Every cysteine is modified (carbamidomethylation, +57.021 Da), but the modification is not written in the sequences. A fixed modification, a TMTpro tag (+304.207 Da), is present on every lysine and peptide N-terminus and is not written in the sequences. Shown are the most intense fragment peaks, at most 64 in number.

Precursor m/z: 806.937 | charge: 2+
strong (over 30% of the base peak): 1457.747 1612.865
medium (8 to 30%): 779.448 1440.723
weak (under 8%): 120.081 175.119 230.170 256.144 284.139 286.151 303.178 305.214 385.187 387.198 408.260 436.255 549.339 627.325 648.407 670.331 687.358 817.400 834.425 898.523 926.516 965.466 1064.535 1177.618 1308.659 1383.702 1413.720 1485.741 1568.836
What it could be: {"MLVMFPWTQR": "99%"}
Molecular formula: C69[13C]7H118N16[15N]2O16S2
Explained intensity: 49%
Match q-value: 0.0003
From protein: Hemoglobin subunit beta-2-like (LOC103064415, A0A9F2WLS5)
Neutral mass: 1611.859 Da
Marked peaks: 120.081 (imm(F)), 175.119 (y1), 286.151 (y2-NH3), 303.178 (y2), 305.214 (intact tag), 385.187 (int. PWT), 387.198 (y3-NH3), 408.260 (a1), 436.255 (b1), 549.339 (b2), 648.407 (b3), 670.331 (y5-NH3), 687.358 (y5), 779.448 (b4), 817.400 (y6-NH3), 834.425 (y6), 898.523 (a5), 926.516 (b5), 965.466 (y7), 1064.535 (y8), 1177.618 (y9), 1612.865 (prec)

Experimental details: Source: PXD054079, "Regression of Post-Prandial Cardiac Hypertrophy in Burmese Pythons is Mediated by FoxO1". Sampled organism(s): Python bivittatus. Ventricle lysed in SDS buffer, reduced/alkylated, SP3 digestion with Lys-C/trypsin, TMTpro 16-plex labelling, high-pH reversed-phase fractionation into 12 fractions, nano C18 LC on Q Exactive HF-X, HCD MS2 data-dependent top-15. Experimental condition: material: heart ventricle tissue; mixed: pooled feeding timepoints (TMT multiplex). Peptides were generated by digestion with trypsin. Recorded on Q Exactive HF-X. The peak lists were processed by MaxQuant, which moves fragments of known charge to their 1+ m/z.